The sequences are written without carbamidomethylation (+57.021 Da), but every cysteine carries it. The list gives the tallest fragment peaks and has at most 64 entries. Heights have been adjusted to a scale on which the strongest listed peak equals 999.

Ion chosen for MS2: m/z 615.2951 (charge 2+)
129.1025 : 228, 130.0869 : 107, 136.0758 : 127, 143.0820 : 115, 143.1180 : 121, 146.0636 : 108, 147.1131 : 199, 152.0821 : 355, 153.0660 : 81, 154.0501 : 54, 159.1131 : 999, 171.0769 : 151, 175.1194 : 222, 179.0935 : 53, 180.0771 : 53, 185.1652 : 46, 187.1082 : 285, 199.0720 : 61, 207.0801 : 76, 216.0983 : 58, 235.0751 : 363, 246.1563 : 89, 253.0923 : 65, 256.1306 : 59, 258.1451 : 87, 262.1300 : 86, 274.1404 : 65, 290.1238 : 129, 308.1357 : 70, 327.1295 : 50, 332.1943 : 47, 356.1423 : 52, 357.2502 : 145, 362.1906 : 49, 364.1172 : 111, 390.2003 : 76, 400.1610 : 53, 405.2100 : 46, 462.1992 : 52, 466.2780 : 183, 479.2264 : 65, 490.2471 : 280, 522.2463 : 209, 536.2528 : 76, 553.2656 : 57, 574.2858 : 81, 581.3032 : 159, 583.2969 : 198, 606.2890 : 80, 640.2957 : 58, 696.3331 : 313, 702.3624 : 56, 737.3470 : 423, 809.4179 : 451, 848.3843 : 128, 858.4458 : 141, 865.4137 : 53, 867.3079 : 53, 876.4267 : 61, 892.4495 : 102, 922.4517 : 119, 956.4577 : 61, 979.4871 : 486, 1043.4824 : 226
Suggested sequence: SVSM(ox)LDDKYR [0.99]
Chemical formula: C51H84N14O19S
Monoisotopic mass: 1228.5758 Da
Error: -0.1 ppm
From protein: Apolipophorin protein (I, G1UIS8)
Residues: 1663-1672
Neutral mass: 1228.576 Da
Termini: one end was not made by the enzyme
Assigned peaks:
129.1025 : 228 = ?, 130.0869 : 107 = ?, 136.0758 : 127 = immonium Y, 143.0820 : 115 = ?, 143.1180 : 121 = ?, 146.0636 : 108 = ?, 147.1131 : 199 = ?, 152.0821 : 355 = ?, 153.0660 : 81 = ?, 154.0501 : 54 = ?, 159.1131 : 999 = a2, 171.0769 : 151 = ?, 175.1194 : 222 = y1, 179.0935 : 53 = ?, 180.0771 : 53 = ?, 185.1652 : 46 = ?, 187.1082 : 285 = b2, 199.0720 : 61 = ?, 207.0801 : 76 = ?, 216.0983 : 58 = ?, 235.0751 : 363 = ?, 246.1563 : 89 = ?, 253.0923 : 65 = ?, 256.1306 : 59 = b3-H2O, 258.1451 : 87 = ?, 262.1300 : 86 = ?, 274.1404 : 65 = b3, 290.1238 : 129 = ?, 308.1357 : 70 = ?, 327.1295 : 50 = ?, 332.1943 : 47 = ?, 356.1423 : 52 = ?, 357.2502 : 145 = ?, 362.1906 : 49 = ?, 364.1172 : 111 = ?, 390.2003 : 76 = ?, 400.1610 : 53 = ?, 405.2100 : 46 = y6^2, 462.1992 : 52 = ?, 466.2780 : 183 = y3, 479.2264 : 65 = ?, 490.2471 : 280 = y8-CH4SO^2, 522.2463 : 209 = y8^2, 536.2528 : 76 = ?, 553.2656 : 57 = ?, 574.2858 : 81 = ?, 581.3032 : 159 = y4, 583.2969 : 198 = p-CH4SO^2, 606.2890 : 80 = p-H2O^2, 640.2957 : 58 = ?, 696.3331 : 313 = y5, 702.3624 : 56 = ?, 737.3470 : 423 = ?, 809.4179 : 451 = y6, 848.3843 : 128 = ?, 858.4458 : 141 = ?, 865.4137 : 53 = ?, 867.3079 : 53 = ?, 876.4267 : 61 = ?, 892.4495 : 102 = y7-CH4SO, 922.4517 : 119 = ?, 956.4577 : 61 = y7, 979.4871 : 486 = y8-CH4SO, 1043.4824 : 226 = y8

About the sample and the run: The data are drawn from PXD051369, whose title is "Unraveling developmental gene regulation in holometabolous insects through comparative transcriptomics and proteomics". organism=Bombyx mori. Sample details: material: whole animal; time: egg, freshly laid (white); stage: egg. Protease: trypsin. The instrument in this experiment was Orbitrap Exploris 480; ions were fragmented by HCD.